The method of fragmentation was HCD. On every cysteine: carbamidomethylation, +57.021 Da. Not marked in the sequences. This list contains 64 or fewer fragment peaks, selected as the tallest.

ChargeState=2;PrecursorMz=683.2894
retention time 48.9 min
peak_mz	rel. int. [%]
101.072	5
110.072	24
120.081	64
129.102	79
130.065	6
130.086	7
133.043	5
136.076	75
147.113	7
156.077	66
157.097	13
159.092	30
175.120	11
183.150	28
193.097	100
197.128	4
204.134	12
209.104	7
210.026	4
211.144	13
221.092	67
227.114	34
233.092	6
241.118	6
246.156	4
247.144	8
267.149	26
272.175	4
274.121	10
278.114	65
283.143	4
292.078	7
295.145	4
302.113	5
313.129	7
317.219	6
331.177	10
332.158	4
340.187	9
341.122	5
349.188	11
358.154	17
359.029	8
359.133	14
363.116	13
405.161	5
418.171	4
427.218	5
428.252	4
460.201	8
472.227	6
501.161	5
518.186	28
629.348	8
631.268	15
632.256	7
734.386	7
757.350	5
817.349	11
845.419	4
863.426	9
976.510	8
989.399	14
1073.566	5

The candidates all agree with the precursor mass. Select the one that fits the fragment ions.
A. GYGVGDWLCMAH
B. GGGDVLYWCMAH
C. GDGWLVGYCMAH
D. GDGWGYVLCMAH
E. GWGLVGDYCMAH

A
Matched b and y ions by option: 9 for A, 4 for B, 4 for C, 5 for D and 4 for E.

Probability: 0.99
Fragment matches: 156.077 [y1] | 227.114 [y2] | 358.154 [y3] | 518.186 [y4] | 631.268 [y5] | 817.349 [y6] | 989.399 [y8] | 221.092 [b2] | 278.114 [b3] | 209.104 [y2-H2O] | 193.097 [a2] | 129.102 [int(GV-CO)] | 157.097 [int(GV)] | 274.121 [int(LC)] | 292.078 [int(CM)] | 302.113 [int(DW)] | 359.133 [int(GDW)] | 363.116 [int(CMA)] | 405.161 [int(LCM)] | 460.201 [int(WLC)] | 110.072 [immonium H] | 133.043 [immonium C(cam)] | 136.076 [immonium Y] | 159.092 [immonium W]